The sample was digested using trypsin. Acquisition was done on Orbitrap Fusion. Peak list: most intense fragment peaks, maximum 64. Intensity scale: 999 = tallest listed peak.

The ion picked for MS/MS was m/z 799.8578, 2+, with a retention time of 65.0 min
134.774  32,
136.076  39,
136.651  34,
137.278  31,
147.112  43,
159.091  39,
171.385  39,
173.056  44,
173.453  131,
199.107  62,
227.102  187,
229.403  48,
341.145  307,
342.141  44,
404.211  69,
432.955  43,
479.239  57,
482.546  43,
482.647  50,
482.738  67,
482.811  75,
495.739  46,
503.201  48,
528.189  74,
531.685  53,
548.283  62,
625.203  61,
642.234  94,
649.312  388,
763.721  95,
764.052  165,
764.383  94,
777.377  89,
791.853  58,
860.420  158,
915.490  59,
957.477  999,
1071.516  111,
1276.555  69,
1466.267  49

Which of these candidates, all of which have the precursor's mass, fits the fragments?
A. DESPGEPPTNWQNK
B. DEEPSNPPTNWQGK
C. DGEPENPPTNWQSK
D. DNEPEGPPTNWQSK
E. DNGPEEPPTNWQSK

(C)

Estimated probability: 0.99
Labelled peaks:
147.112 → y1
159.091 → imm(W)
173.056 → b2
199.107 → internal-PT
227.102 → internal-EP
341.145 → internal-PEN
479.239 → y8²⁺
528.189 → b5
548.283 → y4
625.203 → b6-NH3
642.234 → b6
649.312 → y11²⁺
860.420 → y7
957.477 → y8
1071.516 → y9